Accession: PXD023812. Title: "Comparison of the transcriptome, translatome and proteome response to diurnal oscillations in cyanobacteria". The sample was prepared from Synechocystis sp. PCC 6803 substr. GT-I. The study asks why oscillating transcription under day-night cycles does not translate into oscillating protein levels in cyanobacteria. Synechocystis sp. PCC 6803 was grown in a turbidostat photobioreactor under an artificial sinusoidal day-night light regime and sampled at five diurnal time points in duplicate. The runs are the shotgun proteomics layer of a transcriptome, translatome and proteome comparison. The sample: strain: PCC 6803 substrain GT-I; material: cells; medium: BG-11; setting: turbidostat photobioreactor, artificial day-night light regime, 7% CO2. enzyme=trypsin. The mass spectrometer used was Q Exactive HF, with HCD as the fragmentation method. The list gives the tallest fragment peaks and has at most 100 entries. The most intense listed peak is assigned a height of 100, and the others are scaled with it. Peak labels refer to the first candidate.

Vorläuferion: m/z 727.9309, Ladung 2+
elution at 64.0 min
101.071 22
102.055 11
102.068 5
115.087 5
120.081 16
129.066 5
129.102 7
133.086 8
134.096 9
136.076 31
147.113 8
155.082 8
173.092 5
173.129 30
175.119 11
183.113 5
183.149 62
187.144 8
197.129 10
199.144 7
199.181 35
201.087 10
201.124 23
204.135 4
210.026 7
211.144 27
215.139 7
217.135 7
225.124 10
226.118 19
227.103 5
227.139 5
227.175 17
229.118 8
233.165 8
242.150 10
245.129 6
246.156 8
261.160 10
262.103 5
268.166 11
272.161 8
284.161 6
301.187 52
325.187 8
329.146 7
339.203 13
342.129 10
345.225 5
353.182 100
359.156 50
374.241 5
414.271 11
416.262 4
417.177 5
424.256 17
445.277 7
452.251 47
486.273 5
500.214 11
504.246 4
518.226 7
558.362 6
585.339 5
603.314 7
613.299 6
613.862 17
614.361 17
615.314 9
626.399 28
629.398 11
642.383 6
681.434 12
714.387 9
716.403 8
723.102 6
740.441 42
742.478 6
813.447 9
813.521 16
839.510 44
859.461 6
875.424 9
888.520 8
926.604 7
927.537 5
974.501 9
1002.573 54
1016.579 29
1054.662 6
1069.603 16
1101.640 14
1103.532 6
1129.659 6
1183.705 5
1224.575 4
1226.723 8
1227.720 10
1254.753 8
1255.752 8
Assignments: 147.113 (y1), 374.241 (y3), 445.277 (y4), 558.362 (y5), 629.398 (y6), 742.478 (y7), 813.521 (y8), 926.604 (y9), 1054.662 (y10), 1183.705 (y11), 1254.753 (y12), 201.124 (b2), 272.161 (b3), 129.102 (y1-H2O), 183.113 (b2-H2O), 173.129 (a2), 101.071 (immonium Q), 102.055 (immonium E), 1255.752 (y12 isotope)
Peptide: TVAEQLALAIANLK
Estimated probability: 90%
Formula: C65H115N17O20
Share of listed intensity explained: 14%
Backbone bonds with an ion: 11 of 13
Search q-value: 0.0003
From protein: Slr0302 protein (slr0302, Q55906)
Organism: Synechocystis sp.
Precursor neutral mass: 1453.847 Da
Further peaks fit a co-eluting peptide: IIPIGAFVEVLPGK (2+, m/z 726.95): 204.135 (y2), 227.175 (b2), 301.187 (y3), 414.271 (y4), 642.383 (y6), 888.520 (y8), 1016.579 (y10), 1129.659 (y11), 1226.723 (y12)